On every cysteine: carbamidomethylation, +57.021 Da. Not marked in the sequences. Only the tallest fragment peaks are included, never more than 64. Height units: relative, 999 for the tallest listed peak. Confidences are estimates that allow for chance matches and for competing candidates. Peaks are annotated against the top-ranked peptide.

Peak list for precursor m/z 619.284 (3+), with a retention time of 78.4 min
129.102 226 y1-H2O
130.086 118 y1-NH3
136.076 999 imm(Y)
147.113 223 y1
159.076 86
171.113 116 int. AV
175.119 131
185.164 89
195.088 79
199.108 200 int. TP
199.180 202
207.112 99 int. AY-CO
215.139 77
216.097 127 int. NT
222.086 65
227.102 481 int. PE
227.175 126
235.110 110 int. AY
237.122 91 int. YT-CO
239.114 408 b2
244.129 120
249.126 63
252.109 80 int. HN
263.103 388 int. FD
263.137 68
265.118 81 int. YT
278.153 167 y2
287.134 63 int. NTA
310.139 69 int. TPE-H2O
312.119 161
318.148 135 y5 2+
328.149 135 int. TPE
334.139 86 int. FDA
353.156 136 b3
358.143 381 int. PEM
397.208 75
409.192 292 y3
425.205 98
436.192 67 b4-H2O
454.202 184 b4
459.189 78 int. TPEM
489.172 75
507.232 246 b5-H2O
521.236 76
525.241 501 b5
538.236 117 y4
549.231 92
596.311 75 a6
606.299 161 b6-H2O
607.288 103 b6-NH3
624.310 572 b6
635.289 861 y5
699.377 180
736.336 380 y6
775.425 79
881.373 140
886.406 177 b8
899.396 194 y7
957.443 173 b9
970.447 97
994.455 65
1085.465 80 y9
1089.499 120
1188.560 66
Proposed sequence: THNTAVFDAYTPEMMK
Certainty: 0.99
Molecular formula: C81H122N20O26S2 | Calculated monoisotopic mass: 1854.8281 Da | Bonds covered: 14 of 15 | Observed mass: 1854.830 Da

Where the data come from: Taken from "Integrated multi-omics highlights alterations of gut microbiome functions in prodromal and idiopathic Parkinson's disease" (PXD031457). Experimental condition: organism: human gut metagenome; material: feces. Digestion of the proteins employed trypsin. The instrument used was Q Exactive HF.